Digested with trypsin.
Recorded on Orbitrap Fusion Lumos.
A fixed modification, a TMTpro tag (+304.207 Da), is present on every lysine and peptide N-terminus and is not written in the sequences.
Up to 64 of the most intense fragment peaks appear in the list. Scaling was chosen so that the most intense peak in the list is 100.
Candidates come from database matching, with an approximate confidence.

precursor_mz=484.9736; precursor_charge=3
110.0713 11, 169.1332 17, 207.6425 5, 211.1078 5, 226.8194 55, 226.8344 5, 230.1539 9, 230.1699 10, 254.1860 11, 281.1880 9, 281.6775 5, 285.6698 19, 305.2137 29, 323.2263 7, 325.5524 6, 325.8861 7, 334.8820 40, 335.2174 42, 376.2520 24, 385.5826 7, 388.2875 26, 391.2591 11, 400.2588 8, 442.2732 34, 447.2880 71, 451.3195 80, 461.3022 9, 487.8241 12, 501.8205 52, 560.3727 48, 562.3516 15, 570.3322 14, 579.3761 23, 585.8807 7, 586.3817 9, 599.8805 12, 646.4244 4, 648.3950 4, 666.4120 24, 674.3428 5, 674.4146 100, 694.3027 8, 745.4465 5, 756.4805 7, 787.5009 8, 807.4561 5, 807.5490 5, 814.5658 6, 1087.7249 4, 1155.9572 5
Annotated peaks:
451.3195,y1 +K
579.3761,y2 +Q
666.4120,y3 +S
376.2520,b1 +A
447.2880,b2 +A
560.3727,b3 +L
674.4146,b4 +N
787.5009,b5 +L
562.3516,y2-NH3
281.6775,y2-NH3++
648.3950,y3-H2O
646.4244,a4
305.2137,whole tag
Peptide: AALNLSQK 0.99
PTMs: only the fixed ones | Chemical formula: C52[13C]14H115N13[15N]4O18 | Error: +2.2 ppm | Precursor neutral mass: 1451.899 Da | Order not shown by the fragments: none